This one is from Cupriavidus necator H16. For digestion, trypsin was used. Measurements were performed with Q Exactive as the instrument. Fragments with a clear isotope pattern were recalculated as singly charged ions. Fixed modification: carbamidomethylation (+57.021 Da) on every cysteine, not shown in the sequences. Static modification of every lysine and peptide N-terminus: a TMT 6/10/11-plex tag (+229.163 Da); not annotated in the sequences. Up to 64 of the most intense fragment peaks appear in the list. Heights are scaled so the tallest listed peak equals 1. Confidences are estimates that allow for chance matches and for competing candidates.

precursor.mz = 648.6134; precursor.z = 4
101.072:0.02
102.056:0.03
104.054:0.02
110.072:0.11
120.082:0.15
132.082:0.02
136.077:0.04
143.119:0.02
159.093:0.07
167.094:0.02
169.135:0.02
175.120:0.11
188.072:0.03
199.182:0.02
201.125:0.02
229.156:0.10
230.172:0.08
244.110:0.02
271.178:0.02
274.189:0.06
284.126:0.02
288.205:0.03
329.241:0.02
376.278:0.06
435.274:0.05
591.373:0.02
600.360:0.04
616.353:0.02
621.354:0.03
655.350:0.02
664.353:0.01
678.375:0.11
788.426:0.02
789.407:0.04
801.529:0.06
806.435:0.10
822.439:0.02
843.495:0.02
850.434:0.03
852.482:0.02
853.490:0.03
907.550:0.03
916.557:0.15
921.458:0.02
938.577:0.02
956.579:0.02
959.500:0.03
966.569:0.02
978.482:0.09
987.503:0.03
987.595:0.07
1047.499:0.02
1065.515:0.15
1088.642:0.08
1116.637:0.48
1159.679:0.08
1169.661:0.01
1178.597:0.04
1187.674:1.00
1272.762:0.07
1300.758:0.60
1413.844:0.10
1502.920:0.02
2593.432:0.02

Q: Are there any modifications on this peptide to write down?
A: No reportable modification.

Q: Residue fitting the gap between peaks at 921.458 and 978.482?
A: The interval measures 57.024 and matches glycine (G), residue mass 57.021.

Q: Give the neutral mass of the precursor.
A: 2590.424 Da, i.e. (m/z − 1.00728) × 4.

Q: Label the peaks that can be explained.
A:
- b7, 1187.674
- b8, 1300.758
- b6, 1116.637
- y9, 1065.515
- b4, 916.557
- F immonium, 120.082
- y1, 175.120
- y5, 678.375
- y6, 806.435
- b9, 1413.844
- y8, 978.482
- a6, 1088.642
- intact tag, 230.172
- a7, 1159.679
- b5, 987.595
- a8, 1272.762
- W immonium, 159.093
- b3, 801.529
- y3, 435.274
- y6-NH3, 789.407
- y10, 1178.597
- E immonium, 102.056
- y2, 288.205
- y4, 621.354
- y7, 921.458
- Q immonium, 101.072
- internal LS, 201.125
- y9-H2O, 1047.499
- internal GW, 244.110
- y2-NH3, 271.178
- b7-H2O, 1169.661

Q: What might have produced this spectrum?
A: KVDDAEALLLSGDQGWFLR - 0.99

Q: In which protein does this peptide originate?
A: Fused uroporphyrinogen-III synthase HemD/membrane protein HemX (hemXD, Q0K7M6), residues 610 to 628.

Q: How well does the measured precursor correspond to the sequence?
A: That is an error of +3.2 ppm, since the calculated m/z is 648.6113.